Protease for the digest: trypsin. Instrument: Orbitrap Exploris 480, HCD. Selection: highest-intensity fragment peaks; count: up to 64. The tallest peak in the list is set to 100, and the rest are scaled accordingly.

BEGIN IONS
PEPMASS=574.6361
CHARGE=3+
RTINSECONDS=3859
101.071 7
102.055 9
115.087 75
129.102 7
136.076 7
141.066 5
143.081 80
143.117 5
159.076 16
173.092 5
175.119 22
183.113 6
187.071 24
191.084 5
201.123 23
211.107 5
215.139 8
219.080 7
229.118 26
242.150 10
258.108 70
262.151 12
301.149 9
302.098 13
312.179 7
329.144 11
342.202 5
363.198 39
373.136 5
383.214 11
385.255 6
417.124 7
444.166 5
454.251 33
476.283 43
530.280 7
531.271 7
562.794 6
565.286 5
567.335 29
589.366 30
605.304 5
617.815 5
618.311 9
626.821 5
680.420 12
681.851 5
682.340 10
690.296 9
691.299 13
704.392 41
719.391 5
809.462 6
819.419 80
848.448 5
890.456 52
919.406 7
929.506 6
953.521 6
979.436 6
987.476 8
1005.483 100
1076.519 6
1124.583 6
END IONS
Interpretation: IDIQQGNGSEIIAAHR, near certain
Modifications: none
Calculated monoisotopic mass: 1720.8856 Da
Precursor mass error: +0.5 ppm
Matched intensity: 22%
Precursor neutral mass: 1720.886 Da
Fragment annotation: y1 (175.119), y2 (312.179), y3 (383.214), y4 (454.251), y5 (567.335), y6 (680.420), y7 (809.462), y9 (953.521), y11 (1124.583), y11++ (562.794), y12++ (626.821), b2 (229.118), b3 (342.202), y12-H2O++ (617.815), y12-NH3++ (618.311), y13-H2O++ (681.851), y13-NH3++ (682.340), b2-H2O (211.107), a2 (201.123), Q immonium (101.071), E immonium (102.055)
Likely also present: AADADDLLTSR (2+), giving b2 (143.081), b3 (258.108), y2 (262.151), b4 (329.144), y3 (363.198), y4 (476.283), y5 (589.366), y6 (704.392), y7 (819.419), y8 (890.456), y9 (1005.483), y10 (1076.519)